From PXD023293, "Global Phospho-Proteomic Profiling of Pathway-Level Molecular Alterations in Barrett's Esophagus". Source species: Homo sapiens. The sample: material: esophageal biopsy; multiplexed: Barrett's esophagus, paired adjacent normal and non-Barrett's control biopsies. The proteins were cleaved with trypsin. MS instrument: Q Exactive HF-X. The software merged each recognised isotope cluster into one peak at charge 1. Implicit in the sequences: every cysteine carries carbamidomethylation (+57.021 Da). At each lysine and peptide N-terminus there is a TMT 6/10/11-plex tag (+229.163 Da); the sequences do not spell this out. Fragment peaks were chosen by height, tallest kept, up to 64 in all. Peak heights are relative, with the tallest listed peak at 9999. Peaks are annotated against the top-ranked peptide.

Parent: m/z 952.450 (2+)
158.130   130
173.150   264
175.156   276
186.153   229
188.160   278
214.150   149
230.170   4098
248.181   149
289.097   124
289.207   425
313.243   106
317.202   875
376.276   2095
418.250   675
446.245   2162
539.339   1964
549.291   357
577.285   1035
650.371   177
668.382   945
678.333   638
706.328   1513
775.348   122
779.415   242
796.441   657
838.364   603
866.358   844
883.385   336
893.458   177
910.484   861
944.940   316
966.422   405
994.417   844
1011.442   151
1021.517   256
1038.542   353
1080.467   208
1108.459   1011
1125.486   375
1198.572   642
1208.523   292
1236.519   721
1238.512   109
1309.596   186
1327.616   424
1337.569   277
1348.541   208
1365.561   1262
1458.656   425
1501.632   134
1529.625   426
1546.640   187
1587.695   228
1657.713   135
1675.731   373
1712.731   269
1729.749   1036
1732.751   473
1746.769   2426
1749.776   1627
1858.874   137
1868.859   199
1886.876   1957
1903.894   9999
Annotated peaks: y1 +K 376.276, y2 +Y 539.339, y3 +E 668.382, y4 +Q 796.441, y5 +N 910.484, y6 +Q 1038.542, y7 +C 1198.572, y8 +E 1327.616, y9 +M 1458.656, y10 +E 1587.695, b1 +S 317.202, b2 +E 446.245, b3 +M 577.285, b4 +E 706.328, b5 +C 866.358, b6 +Q 994.417, b7 +N 1108.459, b8 +Q 1236.519, b9 +E 1365.561, y3-H2O 650.371, y4-NH3 779.415, y5-NH3 893.458, y6-NH3 1021.517, y8-H2O 1309.596, b9-NH3 1348.541, a1 289.207, a2 418.250, a3 549.291, a4 678.333, a5 838.364, a6 966.422, a7 1080.467, a8 1208.523, a9 1337.569, precursor 1903.894, int CQ 289.097, tag ion 230.170
Matches: {"SEMECQNQEYK": "99%"}
Modifications: only the fixed ones | Formula: C73[13C]8H128N18[15N]2O28S2 | Calculated monoisotopic mass: 1902.8857 Da | Intensity explained: 76% | Bond coverage: 10 of 10 | Residues whose order the peaks leave open: none